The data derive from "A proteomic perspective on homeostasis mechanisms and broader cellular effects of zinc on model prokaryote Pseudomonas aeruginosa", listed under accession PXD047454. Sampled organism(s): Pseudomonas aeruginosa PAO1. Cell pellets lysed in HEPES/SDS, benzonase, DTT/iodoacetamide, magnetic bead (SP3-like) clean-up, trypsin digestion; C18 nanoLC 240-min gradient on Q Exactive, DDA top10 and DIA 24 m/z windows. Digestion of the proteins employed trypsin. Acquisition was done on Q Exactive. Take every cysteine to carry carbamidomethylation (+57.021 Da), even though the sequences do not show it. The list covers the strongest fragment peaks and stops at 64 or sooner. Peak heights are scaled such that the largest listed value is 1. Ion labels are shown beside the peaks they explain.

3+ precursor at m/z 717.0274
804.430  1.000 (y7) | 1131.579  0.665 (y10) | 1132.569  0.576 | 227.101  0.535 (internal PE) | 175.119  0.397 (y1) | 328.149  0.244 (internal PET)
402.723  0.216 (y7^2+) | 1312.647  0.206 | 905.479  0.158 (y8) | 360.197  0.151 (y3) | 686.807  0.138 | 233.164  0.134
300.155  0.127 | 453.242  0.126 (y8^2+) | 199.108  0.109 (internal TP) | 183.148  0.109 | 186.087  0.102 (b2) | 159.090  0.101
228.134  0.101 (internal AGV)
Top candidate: NAGGSLFSGAGVPETPFSLGQR [80%]; else SAGGNLFSGAGVPETPFSLGQR [10%]
More than one peptide fits the precursor and some of the fragments.
Precursor neutral mass: 2148.060 Da